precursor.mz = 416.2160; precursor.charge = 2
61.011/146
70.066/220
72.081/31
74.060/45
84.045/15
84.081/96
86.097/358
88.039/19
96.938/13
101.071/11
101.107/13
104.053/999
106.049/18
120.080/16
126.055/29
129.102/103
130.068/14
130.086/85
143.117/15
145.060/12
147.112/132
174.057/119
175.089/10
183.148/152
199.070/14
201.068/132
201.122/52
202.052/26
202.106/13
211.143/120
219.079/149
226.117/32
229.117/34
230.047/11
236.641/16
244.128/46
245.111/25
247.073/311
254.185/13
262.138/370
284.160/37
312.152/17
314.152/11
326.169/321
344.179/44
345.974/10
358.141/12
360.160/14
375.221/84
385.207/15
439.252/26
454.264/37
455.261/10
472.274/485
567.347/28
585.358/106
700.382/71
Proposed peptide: MDLPLDK
Match probability: 0.99
Modified residues: none
Formula: C36H62N8O12S
Error: -4.0 ppm
Matched intensity: 83%
Species: Nitrospira moscoviensis
Residues whose order the peaks leave open: none
What each peak is: 147.11 (y1); 262.14 (y2); 375.22 (y3); 472.27 (y4); 236.64 (y4(2+)); 585.36 (y5); 700.38 (y6); 247.07 (b2); 360.16 (b3); 129.10 (y1-H2O); 130.09 (y1-NH3); 244.13 (y2-H2O); 245.11 (y2-NH3); 454.26 (y4-H2O); 567.35 (y5-H2O); 219.08 (a2); 183.15 (internal LP-CO); 201.12 (internal DL-CO); 211.14 (internal LP); 229.12 (internal DL); 326.17 (internal DLP); 439.25 (internal DLPL); 70.07 (Imm-P); 84.08 (Imm-K-NH3); 86.10 (Imm-L/I); 88.04 (Imm-D); 101.11 (Imm-K); 104.05 (Imm-M)

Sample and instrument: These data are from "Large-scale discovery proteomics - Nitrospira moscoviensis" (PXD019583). In terms of species, the sample is from Nitrospira moscoviensis. Experimental condition: run type: fraction series; strain: M-1; genome: NZ_CP011801.1; material: cells; medium: NOB mineral salts medium with nitrite; setting: membrane bioreactor, steady state; extract: soluble protein fraction, high pH reversed-phase fractionated; fraction: high pH fraction 2. Proteolytic enzyme: trypsin. Spectra were acquired on Q Exactive.